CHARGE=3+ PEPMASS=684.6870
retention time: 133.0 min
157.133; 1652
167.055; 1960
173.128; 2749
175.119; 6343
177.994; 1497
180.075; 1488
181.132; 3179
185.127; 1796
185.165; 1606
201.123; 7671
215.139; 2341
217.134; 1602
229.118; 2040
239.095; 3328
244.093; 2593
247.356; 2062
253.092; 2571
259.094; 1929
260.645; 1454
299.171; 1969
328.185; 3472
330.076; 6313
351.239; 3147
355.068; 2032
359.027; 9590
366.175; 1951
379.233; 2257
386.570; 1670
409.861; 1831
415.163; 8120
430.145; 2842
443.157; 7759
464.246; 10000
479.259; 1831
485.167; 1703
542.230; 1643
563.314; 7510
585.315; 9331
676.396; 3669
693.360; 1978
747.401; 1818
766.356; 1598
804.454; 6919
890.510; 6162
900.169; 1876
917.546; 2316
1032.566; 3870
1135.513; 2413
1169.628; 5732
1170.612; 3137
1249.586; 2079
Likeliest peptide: C(+39.99)DAIVDLIHDIQIVSTTR (70%)
Peak assignments: 157.13 [AI-CO internal] | 175.12 [y1] | 185.13 [AI internal] | 201.12 [DL-CO internal] | 229.12 [DL internal] | 253.09 [HD internal] | 328.19 [IVD internal] | 330.08 [b3] | 366.18 [IHD internal] | 415.16 [a4] | 443.16 [b4] | 464.25 [y4] | 479.26 [DLIH internal] | 542.23 [b5] | 563.31 [y5] | 585.32 [y10++] | 676.40 [y6] | 747.40 [y13-NH3++] | 804.45 [y7] | 917.55 [y8] | 1032.57 [y9] | 1135.51 [b10] | 1169.63 [y10]

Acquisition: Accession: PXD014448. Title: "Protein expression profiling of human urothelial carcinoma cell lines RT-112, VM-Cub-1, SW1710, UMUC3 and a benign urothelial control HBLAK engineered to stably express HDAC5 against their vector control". Sample from Homo sapiens. Conditions of this sample: strain: UM-UC-3; material: cultured cells; genotype: empty vector control; health: urothelial carcinoma; medium: DMEM GlutaMAX with 10% fetal calf serum. Proteolysis was carried out with trypsin. Fragment spectra were generated by HCD and measured on Q Exactive.